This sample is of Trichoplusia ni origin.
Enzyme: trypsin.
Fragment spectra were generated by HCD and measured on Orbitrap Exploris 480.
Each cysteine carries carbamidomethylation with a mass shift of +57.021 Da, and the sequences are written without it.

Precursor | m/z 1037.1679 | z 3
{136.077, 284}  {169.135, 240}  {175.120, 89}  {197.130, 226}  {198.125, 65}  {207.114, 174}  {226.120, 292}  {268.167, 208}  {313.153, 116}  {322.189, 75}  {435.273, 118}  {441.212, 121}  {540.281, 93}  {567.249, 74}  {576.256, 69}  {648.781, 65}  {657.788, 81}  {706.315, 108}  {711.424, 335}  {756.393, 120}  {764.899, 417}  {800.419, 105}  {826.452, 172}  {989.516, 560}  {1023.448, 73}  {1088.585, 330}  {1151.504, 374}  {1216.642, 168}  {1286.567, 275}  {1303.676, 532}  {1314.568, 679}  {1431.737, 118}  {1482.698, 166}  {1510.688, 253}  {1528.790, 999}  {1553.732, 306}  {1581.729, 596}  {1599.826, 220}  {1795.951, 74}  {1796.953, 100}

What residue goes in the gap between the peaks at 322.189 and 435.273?
A difference of 113.084 is observed; it matches leucine or isoleucine (L/I), residue mass 113.084.

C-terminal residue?
Arginine, symbol R.

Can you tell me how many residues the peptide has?
Residues: 26.

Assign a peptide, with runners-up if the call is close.
SFGTEDRETQYPVAPQSQVYDYILFR [0.99]

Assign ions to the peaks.
175.12  y1
322.19  y2
435.27  y3
711.42  y5
826.45  y6
989.52  y7
1088.59  y8
1216.64  y9
1303.68  y10
1431.74  y11
1528.79  y12
764.90  y12++
1599.83  y13
800.42  y13++
1795.95  y15
1023.45  b9
1151.50  b10
576.26  b10++
1314.57  b11
657.79  b11++
706.32  b12++
1510.69  b13
1581.73  b14
567.25  b10-H2O++
648.78  b11-H2O++
207.11  a2
1286.57  a11
1482.70  a13
1553.73  a14
169.14  internal PV-CO
197.13  internal PV
198.13  internal PQ-CO
226.12  internal PQ
268.17  internal PVA
313.15  internal PQS
441.21  internal PQSQ
540.28  internal PQSQV
136.08  immonium Y
1796.95  y15 M+1